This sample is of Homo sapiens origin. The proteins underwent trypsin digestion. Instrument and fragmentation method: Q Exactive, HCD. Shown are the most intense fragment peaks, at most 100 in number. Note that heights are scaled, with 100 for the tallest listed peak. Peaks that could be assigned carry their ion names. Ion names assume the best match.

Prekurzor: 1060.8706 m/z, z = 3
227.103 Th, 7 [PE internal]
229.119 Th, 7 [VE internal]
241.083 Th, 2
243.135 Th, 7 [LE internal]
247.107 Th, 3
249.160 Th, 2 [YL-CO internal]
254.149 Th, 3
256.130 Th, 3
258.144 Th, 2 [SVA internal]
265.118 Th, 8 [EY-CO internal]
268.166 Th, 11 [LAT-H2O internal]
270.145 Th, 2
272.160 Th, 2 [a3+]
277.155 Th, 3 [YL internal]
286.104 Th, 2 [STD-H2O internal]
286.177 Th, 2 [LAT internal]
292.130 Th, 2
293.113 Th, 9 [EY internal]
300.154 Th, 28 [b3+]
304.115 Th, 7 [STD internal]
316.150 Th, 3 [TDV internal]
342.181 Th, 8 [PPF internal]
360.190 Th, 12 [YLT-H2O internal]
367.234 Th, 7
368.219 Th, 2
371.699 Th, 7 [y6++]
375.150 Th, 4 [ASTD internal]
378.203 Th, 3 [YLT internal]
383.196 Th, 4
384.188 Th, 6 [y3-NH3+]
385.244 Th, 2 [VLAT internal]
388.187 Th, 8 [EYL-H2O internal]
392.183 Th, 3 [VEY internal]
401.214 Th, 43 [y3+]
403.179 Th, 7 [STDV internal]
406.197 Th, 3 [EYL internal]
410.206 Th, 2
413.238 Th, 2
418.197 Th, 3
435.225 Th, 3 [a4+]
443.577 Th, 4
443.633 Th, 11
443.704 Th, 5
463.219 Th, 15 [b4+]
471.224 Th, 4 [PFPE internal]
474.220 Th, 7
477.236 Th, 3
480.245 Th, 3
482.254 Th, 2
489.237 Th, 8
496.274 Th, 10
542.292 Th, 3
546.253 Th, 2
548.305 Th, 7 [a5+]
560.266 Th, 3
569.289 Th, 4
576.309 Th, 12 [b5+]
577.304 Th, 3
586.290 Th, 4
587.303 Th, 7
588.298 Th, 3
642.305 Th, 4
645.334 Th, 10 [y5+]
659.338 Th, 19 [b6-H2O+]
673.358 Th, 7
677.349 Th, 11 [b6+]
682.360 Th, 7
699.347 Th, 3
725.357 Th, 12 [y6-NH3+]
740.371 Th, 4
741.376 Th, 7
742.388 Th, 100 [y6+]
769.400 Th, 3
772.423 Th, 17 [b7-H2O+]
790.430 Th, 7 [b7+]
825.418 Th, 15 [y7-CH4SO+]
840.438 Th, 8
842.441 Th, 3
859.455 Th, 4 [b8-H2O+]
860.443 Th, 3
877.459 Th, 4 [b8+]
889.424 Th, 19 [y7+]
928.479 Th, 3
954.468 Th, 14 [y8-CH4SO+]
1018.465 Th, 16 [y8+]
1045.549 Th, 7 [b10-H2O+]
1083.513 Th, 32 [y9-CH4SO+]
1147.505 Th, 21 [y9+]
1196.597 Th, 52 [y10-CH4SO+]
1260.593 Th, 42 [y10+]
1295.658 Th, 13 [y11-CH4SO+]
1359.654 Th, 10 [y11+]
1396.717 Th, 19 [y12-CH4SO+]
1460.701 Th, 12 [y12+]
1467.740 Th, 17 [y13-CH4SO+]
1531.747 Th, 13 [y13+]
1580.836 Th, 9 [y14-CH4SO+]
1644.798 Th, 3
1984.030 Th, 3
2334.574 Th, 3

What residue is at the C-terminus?
R, that is, arginine.

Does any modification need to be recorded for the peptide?
Yes: oxidation on M23.

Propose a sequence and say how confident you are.
AVEYLTLSSVASTDVLATVLEEM(ox)PPFPER, probability 0.99

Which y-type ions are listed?
y3, y5, y6, y7, y8, y9, y10, y11, y12 and y13.

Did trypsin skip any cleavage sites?
No site was missed.